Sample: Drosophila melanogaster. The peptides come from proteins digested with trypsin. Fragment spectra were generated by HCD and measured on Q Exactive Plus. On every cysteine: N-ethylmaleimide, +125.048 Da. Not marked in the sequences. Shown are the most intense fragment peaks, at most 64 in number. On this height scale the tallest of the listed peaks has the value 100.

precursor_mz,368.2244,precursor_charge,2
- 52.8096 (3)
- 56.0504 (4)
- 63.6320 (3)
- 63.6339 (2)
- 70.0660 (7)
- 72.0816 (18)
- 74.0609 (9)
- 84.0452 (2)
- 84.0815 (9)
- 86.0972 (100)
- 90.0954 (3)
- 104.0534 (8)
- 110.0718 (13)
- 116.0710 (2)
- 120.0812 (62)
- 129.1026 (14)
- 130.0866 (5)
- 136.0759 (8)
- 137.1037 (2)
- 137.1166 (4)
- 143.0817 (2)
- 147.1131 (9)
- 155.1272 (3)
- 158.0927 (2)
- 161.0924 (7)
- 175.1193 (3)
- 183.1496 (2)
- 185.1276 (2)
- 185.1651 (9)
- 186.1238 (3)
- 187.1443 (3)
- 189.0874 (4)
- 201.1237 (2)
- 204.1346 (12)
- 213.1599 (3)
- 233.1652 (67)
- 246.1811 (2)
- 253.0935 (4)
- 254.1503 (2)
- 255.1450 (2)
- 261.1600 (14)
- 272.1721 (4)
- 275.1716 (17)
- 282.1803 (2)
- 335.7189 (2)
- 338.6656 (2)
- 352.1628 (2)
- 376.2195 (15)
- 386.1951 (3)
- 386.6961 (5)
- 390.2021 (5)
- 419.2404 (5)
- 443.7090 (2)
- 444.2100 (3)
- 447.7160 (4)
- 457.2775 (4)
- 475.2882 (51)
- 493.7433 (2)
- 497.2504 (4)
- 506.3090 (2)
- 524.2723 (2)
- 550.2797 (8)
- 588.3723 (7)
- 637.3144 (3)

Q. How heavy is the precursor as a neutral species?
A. 734.434 Da. Working: subtract the proton mass 1.00728 from the m/z, then multiply by 2.

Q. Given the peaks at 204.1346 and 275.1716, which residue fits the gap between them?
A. Difference 71.0370, in line with alanine (A) (residue mass 71.0371).

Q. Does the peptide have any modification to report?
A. No, nothing to report.

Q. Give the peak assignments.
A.
147.1131  y1 +K
204.1346  y2 +G
275.1716  y3 +A
376.2195  y4 +T
475.2882  y5 +V
588.3723  y6 +I
261.1600  b2 +FI
129.1026  y1-H2O
130.0866  y1-NH3
186.1238  y2-H2O
457.2775  y5-H2O
233.1652  a2
185.1651  int. IV-CO
201.1237  int. VT
213.1599  int. IV
72.0816  immonium V
74.0609  immonium T
84.0815  immonium K-NH3
86.0972  immonium L/I
120.0812  immonium F

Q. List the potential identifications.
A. FIVTAGK
Estimated probability: 0.99